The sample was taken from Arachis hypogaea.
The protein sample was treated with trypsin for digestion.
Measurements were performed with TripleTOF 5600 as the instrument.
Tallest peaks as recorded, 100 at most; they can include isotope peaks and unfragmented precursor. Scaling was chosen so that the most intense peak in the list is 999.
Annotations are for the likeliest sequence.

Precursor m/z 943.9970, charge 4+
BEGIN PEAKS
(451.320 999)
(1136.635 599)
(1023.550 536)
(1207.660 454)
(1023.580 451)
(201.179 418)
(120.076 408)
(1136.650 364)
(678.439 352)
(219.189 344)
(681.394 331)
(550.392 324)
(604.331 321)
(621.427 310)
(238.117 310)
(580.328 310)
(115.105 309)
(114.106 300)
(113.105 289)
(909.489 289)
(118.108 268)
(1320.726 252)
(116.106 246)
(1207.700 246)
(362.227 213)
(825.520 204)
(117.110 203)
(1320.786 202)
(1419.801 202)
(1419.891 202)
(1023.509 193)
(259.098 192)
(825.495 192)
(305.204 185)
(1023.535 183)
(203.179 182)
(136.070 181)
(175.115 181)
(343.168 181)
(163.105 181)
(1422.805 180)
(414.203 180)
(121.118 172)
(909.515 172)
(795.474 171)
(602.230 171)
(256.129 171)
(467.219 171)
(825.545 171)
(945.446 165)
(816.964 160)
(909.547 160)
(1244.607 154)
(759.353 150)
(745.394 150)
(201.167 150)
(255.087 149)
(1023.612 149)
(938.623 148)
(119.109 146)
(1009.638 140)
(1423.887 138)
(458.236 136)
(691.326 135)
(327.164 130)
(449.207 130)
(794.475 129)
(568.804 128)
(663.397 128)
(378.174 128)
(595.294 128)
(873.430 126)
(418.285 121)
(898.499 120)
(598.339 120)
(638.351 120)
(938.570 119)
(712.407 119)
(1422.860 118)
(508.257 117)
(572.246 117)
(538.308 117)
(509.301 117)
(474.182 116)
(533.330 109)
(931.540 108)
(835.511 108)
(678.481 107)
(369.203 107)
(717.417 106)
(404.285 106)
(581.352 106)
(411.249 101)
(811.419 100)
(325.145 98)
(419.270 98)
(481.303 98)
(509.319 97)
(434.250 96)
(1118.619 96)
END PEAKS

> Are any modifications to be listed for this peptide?
Yes, record an iTRAQ 8-plex tag on the N-terminus, oxidation on M18 and an iTRAQ 8-plex tag on K33.

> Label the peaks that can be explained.
y1 at 451.320 | b8 at 1136.635 | b9 at 1207.660 | y4 at 678.439 | b4 at 681.394 | y2 at 550.392 | y3 at 621.427 | PGT-H2O internal at 238.117 | b3 at 580.328 | reporter at 115.105 | reporter at 114.106 | reporter at 113.105 | b6 at 909.489 | reporter at 118.108 | b10 at 1320.726 | reporter at 116.106 | b1 at 362.227 | y5 at 825.520 | reporter at 117.110 | b11 at 1419.801 | y15^2 at 825.495 | b7 at 1023.535 | y12 at 1422.805 | reporter at 121.118 | PGT internal at 256.129 | y15-NH3^2 at 816.964 | reporter at 119.109 | y7 at 1009.638 | PGTA internal at 327.164 | b5 at 794.475 | y11^2 at 663.397 | b2 at 509.301 | a2 at 481.303 | b8-H2O at 1118.619

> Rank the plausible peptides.
(+304.21)-GFATIDNLALVNVEGTGM(+15.99)AGVPGTASAIFGAVK(+304.21)
Estimated probability: 98%
Other contenders: none close

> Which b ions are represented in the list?
b1, b2, b3, b4, b5, b6, b7, b8, b9, b10 and b11.

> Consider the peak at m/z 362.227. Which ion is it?
m/z 362.227: b1, the first residue (G), charge 1+.

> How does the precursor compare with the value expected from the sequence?
Compared with the calculated m/z (944.0155), the error amounts to -19.6 ppm.